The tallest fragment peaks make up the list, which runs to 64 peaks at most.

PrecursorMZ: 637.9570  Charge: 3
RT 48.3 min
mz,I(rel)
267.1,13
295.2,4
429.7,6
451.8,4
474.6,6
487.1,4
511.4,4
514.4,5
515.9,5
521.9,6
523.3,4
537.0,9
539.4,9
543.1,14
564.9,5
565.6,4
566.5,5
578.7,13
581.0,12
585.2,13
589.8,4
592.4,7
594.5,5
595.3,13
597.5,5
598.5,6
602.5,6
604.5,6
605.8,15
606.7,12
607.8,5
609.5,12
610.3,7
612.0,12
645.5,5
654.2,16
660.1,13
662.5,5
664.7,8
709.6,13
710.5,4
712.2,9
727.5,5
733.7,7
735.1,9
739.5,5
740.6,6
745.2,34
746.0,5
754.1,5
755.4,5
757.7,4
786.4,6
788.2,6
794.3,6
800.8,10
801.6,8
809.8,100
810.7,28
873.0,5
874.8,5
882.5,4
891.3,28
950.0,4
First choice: MYEAVYAHPDGESTVSR (prob. 99%)
Modified residues: none
Chemical formula: C82H122N22O29S
Bonds covered: 8 of 16
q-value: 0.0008
Precursor neutral mass: 1910.849 Da
Order not shown by the fragments: H8-D10, G11-R17
Annotated peaks:
267.1  a2
295.2  b2
543.1  y10^2
578.7  y11^2
660.1  y12^2
709.6  y13^2
735.1  y7
745.2  y14^2
809.8  y15^2
891.3  y16^2

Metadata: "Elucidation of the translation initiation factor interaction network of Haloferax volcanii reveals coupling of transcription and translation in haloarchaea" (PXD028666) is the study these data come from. Sample origin: Haloferax volcanii. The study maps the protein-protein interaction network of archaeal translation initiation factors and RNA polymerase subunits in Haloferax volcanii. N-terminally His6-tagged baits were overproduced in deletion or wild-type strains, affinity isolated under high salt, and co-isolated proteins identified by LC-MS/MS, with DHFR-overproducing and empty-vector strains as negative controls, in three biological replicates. Conditions of this sample: material: cytoplasmic extract, nickel affinity eluate; extract: His6-tag co-affinity isolation, tryptic digest. Proteins were digested with trypsin. These are CID spectra acquired on LTQ Orbitrap Velos. Expect fragment mass errors of up to 0.5 m/z.